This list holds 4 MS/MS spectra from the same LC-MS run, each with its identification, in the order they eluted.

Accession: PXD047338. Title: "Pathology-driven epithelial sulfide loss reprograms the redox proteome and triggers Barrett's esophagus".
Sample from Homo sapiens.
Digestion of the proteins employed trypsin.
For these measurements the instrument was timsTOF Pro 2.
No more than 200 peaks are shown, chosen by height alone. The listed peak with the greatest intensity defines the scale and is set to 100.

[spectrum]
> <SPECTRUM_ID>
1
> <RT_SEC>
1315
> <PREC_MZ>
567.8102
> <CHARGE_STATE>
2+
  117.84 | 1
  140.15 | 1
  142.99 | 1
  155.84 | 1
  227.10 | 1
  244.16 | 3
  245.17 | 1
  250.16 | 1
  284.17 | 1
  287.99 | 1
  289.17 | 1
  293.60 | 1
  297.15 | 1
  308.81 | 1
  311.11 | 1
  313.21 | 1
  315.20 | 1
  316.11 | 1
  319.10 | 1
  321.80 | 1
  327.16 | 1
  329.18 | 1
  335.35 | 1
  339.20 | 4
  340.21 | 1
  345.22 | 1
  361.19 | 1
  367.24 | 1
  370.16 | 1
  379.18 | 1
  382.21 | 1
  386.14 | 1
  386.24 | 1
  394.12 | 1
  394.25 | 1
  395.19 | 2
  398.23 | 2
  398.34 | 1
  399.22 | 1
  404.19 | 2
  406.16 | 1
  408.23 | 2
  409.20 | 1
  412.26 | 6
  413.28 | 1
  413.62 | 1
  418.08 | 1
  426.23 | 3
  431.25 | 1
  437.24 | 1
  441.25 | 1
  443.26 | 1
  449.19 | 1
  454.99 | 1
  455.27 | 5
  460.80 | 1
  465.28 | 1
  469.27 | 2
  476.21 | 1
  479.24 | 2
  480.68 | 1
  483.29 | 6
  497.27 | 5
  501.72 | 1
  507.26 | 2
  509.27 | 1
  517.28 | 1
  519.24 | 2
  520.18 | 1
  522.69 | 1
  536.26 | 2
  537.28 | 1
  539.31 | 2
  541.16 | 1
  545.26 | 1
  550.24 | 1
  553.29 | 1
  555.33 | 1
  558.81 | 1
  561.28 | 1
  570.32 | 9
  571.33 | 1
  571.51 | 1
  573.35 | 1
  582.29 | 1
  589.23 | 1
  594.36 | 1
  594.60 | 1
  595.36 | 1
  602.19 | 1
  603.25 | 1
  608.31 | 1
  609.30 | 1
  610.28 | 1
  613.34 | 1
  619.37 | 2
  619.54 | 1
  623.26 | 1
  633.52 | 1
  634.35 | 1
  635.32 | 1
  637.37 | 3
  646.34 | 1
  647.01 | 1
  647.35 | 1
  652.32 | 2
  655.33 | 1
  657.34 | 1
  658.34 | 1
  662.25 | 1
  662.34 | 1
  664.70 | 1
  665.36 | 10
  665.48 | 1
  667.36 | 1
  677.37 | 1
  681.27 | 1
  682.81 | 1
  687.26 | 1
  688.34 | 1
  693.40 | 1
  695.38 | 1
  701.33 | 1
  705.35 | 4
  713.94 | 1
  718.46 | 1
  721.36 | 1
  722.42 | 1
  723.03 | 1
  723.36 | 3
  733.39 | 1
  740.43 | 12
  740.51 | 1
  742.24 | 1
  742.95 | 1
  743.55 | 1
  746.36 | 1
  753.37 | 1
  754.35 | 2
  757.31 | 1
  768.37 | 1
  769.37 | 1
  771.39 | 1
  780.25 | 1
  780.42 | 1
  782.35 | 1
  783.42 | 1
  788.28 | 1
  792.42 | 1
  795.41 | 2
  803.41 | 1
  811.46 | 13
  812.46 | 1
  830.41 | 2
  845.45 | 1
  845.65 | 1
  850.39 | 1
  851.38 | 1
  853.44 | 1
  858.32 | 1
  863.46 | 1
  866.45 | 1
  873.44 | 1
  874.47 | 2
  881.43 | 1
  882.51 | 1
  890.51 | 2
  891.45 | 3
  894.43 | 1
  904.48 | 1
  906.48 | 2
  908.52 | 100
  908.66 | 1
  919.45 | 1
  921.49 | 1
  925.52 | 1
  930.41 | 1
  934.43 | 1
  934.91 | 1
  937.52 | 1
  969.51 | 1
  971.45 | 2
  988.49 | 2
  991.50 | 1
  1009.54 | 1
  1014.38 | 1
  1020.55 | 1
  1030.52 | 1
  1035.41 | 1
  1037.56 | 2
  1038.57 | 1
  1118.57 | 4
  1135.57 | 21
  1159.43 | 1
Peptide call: PEPAK(+42.01)SAPAPK
How sure: very strong
Modifications: acetylation on K5; Explained intensity: 53%; Observed mass: 1133.606 Da; Residues the ladder does not order: none
Peak annotations: 227.10 b2 | 244.16 y2 | 245.17 y2 iso1 | 315.20 y3 | 329.18 int AK(+42.01)S | 339.20 int PAK(+42.01) | 395.19 b4 | 412.26 y4 | 426.23 int PAK(+42.01)S | 483.29 y5 | 497.27 int PAK(+42.01)SA | 553.29 y6-17 | 558.81 parent-18^2 | 570.32 y6 | 571.33 y6 iso1 | 652.32 b6 | 705.35 b7-18 | 722.42 y7-18 | 723.36 b7 | 740.43 y7 | 803.41 b8-17 | 811.46 y8 | 863.46 a9 | 873.44 b9-18 | 890.51 y9-18 | 891.45 b9 | 908.52 y9 | 988.49 b10 | 1020.55 y10-17 | 1037.56 y10 | 1038.57 y10 iso1

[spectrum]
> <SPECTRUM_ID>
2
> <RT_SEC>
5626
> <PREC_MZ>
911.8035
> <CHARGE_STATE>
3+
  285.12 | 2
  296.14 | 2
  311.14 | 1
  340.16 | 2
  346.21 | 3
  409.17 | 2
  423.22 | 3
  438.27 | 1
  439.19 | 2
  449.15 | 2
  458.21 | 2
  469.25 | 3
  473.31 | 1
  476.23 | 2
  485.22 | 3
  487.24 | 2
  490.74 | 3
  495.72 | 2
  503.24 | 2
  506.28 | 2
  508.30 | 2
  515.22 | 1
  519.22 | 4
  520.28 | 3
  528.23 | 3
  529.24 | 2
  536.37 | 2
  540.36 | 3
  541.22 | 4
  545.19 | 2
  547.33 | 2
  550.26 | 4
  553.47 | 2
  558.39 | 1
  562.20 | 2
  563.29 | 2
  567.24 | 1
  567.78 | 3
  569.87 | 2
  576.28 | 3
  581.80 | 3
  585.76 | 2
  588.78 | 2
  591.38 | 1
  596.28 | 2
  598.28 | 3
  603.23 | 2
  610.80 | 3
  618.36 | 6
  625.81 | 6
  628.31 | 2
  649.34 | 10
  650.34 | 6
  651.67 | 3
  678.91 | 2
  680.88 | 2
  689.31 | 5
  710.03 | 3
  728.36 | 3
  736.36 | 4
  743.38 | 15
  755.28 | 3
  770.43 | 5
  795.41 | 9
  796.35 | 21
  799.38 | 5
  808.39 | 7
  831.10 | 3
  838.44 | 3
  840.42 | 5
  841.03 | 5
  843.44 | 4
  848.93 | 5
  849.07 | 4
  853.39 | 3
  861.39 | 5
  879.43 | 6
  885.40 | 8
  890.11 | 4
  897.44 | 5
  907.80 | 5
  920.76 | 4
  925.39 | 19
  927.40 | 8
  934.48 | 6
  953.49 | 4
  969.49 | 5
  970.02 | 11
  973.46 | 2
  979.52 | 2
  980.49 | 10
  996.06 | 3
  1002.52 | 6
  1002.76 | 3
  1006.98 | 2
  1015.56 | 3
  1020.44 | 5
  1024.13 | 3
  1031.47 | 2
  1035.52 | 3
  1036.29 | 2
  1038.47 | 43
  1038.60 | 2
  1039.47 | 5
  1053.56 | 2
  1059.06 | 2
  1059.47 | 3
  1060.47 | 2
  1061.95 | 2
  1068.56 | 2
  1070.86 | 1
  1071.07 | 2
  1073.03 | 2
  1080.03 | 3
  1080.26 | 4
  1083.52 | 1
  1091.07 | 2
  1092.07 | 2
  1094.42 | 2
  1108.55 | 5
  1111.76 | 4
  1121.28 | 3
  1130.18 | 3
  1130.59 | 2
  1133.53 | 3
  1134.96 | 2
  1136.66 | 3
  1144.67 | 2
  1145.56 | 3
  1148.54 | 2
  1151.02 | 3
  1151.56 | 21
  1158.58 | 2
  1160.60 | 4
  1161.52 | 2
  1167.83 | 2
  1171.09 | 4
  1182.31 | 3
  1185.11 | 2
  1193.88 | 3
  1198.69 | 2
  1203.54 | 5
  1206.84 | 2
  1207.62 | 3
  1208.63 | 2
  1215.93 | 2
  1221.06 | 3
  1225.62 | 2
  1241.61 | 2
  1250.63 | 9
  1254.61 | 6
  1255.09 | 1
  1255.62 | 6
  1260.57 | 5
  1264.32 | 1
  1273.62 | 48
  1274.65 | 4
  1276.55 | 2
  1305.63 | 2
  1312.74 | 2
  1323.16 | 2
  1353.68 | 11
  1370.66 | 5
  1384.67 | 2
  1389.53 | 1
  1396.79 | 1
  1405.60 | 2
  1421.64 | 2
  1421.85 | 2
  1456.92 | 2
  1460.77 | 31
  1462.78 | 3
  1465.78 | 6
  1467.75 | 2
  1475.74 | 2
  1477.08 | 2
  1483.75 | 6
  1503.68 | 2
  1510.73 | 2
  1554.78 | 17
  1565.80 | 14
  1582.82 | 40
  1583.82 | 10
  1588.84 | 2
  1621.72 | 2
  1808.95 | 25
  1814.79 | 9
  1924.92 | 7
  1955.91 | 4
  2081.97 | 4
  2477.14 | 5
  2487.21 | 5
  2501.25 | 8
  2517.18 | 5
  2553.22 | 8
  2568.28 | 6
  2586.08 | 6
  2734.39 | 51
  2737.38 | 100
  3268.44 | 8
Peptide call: TKQFIDSNPNQPLVILEM(+15.99)ESGASAK
How sure: strong
Modifications: oxidation on M18; Explained intensity: 30%; Source protein: Alanine--tRNA ligase, cytoplasmic (AARS1, P49588); Observed mass: 2732.389 Da; Residues the ladder does not order: T1-I5, D6-N10, M18-E19, S20-K25
Peak annotations: 340.16 int PNQ | 438.27 int QPLV | 503.24 y6-17 | 520.28 y6 | 567.78 y11-17^2 | 576.28 y11^2 | 618.36 b5 | 625.81 y12^2 | 628.31 b11-18^2 | 796.35 y8 | 861.39 y9-64 | 925.39 y9 | 1038.47 y10 | 1039.47 y10 iso1 | 1145.56 b10 | 1151.56 y11 | 1250.63 y12 | 1255.62 b11-18 | 1273.62 b11 | 1370.66 b12 | 1460.77 y14 | 1483.75 b13 | 1565.80 b14-17 | 1582.82 b14 | 1583.82 b14 iso1 | 1588.84 y15 | 2487.21 y23-17

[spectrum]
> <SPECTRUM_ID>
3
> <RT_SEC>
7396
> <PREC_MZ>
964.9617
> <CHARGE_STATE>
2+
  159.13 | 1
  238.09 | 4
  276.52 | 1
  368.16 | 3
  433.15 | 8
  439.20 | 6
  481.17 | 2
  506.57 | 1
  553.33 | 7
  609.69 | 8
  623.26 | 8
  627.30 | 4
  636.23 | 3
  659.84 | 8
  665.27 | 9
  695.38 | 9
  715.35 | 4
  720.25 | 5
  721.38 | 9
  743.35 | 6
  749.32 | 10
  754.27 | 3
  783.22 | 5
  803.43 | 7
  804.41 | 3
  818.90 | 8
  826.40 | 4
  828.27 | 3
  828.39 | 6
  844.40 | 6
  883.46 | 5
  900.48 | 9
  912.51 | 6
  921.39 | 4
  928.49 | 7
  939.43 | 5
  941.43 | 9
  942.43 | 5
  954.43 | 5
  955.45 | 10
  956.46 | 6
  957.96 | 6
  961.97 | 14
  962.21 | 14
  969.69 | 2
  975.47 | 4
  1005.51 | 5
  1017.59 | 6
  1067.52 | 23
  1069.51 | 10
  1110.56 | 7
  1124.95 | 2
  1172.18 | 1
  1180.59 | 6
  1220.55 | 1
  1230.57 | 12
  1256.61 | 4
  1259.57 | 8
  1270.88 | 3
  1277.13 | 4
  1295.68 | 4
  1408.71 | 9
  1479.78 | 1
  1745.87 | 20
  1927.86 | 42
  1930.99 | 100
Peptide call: M(+15.99)QSSADLIIQEFM(+15.99)DLR
How sure: strong
Modifications: oxidation on M1 and oxidation on M13; Explained intensity: 14%; Source protein: Dystonin (DST, Q03001); Observed mass: 1927.909 Da; Residues the ladder does not order: M1-A5, Q10-R16
Peak annotations: 636.23 b6 | 749.32 b7 | 818.90 y14-17^2 | 844.40 b8-18 | 954.43 y7 | 975.47 b9 | 1067.52 y8 | 1180.59 y9 | 1408.71 y11

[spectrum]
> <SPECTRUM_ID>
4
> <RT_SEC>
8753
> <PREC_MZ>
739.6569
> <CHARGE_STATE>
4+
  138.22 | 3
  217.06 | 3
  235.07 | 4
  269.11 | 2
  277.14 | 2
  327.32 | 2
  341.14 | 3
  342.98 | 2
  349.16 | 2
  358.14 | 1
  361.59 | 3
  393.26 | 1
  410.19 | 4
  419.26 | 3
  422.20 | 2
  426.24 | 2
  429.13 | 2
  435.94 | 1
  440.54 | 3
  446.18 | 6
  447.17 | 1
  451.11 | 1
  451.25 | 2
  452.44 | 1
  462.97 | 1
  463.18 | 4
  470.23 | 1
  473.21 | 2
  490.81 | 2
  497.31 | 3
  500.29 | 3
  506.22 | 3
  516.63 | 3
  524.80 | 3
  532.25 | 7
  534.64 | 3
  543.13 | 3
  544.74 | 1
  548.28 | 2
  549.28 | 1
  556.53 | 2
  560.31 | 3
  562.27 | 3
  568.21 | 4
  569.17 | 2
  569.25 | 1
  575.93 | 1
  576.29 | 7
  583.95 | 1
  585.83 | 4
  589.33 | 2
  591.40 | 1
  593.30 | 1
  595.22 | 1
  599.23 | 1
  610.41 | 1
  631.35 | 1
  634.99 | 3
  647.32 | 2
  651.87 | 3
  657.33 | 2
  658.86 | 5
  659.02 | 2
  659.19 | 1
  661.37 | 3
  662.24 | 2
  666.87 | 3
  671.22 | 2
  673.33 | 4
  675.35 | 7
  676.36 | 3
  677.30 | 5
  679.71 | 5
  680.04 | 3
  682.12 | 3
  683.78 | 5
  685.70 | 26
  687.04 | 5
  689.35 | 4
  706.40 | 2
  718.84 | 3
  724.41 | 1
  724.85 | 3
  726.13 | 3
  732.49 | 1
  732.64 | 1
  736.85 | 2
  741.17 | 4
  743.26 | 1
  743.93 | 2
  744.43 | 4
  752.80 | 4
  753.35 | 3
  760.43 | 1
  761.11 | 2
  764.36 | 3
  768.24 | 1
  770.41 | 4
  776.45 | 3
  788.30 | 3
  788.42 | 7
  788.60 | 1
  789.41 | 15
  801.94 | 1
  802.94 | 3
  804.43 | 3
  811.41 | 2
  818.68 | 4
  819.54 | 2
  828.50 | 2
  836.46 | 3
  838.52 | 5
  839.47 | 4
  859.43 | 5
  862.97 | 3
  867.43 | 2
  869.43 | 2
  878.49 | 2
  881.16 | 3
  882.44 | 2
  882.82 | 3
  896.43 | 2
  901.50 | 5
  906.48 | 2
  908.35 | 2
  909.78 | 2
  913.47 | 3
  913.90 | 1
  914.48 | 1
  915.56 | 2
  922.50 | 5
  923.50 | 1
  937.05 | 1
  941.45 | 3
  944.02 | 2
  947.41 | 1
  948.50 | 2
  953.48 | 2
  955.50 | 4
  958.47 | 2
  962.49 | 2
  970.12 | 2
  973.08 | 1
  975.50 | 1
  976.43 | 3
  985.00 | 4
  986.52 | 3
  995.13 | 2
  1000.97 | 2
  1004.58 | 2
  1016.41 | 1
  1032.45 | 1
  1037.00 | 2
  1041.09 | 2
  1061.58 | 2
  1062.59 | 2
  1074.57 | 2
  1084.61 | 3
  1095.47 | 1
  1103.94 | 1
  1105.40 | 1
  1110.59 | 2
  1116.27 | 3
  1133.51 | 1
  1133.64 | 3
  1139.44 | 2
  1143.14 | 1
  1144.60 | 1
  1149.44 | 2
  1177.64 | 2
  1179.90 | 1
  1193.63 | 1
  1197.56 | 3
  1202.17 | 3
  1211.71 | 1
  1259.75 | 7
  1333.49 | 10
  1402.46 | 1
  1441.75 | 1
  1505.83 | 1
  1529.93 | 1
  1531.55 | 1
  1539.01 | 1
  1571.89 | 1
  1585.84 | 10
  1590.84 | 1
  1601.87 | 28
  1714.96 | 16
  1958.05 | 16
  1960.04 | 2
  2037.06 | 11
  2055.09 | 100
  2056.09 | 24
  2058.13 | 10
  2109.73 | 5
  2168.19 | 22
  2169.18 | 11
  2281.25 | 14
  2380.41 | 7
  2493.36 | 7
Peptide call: DLSM(+15.99)IVLLPNEIDGLQKLEEKLTAEK
How sure: strong
Modifications: oxidation on M4; Explained intensity: 42%; Observed mass: 2954.598 Da; Residues the ladder does not order: D1-M4, I5-V6, G14-L15, Q16-K17, L18-K26
Peak annotations: 341.14 int PNE | 463.18 b4 | 569.25 int PNEID | 585.83 y10-18^2 | 657.33 b6-18 | 658.86 y11^2 | 685.70 y18^3 | 743.93 y13^2 | 770.41 b7-18 | 788.42 b7 | 901.50 b8 | 922.50 y16^2 | 948.50 b17^2 | 1084.61 y19^2 | 1177.64 b11-64 | 1601.87 y14 | 1714.96 y15 | 1958.05 y17 | 2037.06 y18-18 | 2055.09 y18 | 2056.09 y18 iso1 | 2168.19 y19 | 2169.18 y19 iso1 | 2281.25 y20 | 2493.36 y22